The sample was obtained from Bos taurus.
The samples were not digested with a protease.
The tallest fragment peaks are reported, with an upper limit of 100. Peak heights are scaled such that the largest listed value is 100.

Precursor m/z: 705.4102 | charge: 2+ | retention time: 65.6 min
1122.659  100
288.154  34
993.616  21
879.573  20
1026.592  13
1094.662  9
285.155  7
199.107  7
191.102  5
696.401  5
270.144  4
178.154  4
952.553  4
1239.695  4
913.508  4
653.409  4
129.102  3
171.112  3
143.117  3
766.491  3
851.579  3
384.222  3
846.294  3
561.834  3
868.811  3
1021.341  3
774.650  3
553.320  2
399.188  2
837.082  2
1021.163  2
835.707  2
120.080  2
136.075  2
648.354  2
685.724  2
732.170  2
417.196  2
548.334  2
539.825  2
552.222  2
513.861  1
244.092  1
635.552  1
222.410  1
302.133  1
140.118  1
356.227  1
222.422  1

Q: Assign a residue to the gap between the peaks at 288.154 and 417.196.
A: A difference of 129.042 is observed; it matches glutamate (E), residue mass 129.043.

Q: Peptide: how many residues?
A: Peptide length = 13 residues.

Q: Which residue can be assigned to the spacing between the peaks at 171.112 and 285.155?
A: Here the gap is 114.043, a match for asparagine (N) with its residue mass of 114.043.

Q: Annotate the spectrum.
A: [(191.102, "y(2)"), (288.154, "y(3)"), (417.196, "y(4)"), (913.508, "y(8)"), (1026.592, "y(9)"), (1239.695, "y(11)"), (171.112, "b(2)"), (285.155, "b(3)"), (384.222, "b(4)"), (653.409, "b(6)"), (766.491, "b(7)"), (879.573, "b(8)"), (993.616, "b(9)"), (1122.659, "b(10)"), (561.834, "b(10) 2+"), (270.144, "y(3)-H2O"), (399.188, "y(4)-H2O"), (553.320, "b(10)-NH3 2+"), (143.117, "a(2)"), (356.227, "a(4)"), (851.579, "a(8)"), (1094.662, "a(10)"), (696.401, "precursor-H2O 2+"), (199.107, "int. PT"), (244.092, "int. NE")]

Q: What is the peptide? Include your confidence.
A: GLNVLRIINEPTA
Estimated confidence: high, 99%

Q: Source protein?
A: Heat shock-related 70 kDa protein 2 (HSPA2, P34933), residues 167 to 179 (other genes whose proteins hold it: 6).

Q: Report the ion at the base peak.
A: The signal at m/z 1122.659 is annotated b(10): the first 10 residues (GLNVLRIINE), charge 1+.

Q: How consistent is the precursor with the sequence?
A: Theoretical m/z 705.4092; mass error +1.4 ppm.